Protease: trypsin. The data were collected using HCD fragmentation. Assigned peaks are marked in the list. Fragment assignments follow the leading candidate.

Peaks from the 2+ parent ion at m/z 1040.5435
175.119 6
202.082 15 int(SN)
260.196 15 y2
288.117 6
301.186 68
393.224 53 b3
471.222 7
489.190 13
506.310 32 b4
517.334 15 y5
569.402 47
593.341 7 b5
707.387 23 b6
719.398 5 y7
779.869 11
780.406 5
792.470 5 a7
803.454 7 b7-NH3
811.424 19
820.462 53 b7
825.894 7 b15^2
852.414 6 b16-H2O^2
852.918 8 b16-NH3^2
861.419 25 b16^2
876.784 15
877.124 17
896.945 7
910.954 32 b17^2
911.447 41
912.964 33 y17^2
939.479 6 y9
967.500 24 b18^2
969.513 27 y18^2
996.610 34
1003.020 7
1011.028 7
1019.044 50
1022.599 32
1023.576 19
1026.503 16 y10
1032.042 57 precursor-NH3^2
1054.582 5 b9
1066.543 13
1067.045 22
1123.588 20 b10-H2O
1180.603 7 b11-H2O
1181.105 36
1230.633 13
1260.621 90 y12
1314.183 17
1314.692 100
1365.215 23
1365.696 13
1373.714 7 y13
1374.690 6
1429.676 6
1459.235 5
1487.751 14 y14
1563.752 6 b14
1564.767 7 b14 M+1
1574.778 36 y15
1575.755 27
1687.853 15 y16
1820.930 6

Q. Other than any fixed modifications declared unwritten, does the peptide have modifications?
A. Modified: yes (carbamylation on the N-terminus).

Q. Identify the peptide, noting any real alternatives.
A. [Carbamyl]-VIHLSNLPHSGYSDSAVLK
ID confidence: very strong

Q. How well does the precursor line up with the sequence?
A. The error is -1.2 ppm, given a calculated m/z of 1040.5447.

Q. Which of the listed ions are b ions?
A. b3, b4, b5, b6, b7, b9, b14, b15, b16, b17 and b18.

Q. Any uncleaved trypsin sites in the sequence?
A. Zero.

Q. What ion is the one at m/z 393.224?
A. m/z 393.224 represents b3, namely the first 3 residues (VIH), charge 1+.